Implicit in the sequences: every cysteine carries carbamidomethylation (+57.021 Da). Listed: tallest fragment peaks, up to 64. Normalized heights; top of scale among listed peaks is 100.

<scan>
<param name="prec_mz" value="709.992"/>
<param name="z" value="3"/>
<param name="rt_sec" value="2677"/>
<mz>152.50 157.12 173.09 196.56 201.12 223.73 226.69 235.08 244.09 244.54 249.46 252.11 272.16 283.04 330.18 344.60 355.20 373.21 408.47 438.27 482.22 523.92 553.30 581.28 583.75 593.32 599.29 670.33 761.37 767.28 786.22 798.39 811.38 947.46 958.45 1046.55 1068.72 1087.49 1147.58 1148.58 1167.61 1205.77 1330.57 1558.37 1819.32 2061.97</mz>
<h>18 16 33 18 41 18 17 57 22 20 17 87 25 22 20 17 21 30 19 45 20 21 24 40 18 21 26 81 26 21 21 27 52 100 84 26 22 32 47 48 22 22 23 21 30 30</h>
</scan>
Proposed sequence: NHFTVAQNEEFEEDYKK (prob. 99%)
Cleavages seen: 9 of 16 | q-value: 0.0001 | Protein: Sulfotransferase (LOC115584909, A0A671VKR8) | Position in protein: 282-298 | Taxon: Sparus aurata
Ions assigned: internal-TV at 201.12 | b2-NH3 at 235.08 | internal-NE at 244.09 | b2 at 252.11 | internal-TVA at 272.16 | y3 at 438.27 | b4-H2O at 482.22 | y4 at 553.30 | b5-H2O at 581.28 | b5 at 599.29 | b6 at 670.33 | b7 at 798.39 | y6 at 811.38 | y7 at 958.45 | y8 at 1087.49 | y10 at 1330.57

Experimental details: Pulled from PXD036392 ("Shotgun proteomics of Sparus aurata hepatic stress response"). The origin of the sample is Sparus aurata. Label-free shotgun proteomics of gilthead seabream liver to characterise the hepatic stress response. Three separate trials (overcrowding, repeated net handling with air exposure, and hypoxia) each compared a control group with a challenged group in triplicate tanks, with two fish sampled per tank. Sample conditions: material: liver; trial: overcrowding; time: 54 days. Peptides were produced with trypsin as the protease. The spectra were recorded on Q Exactive.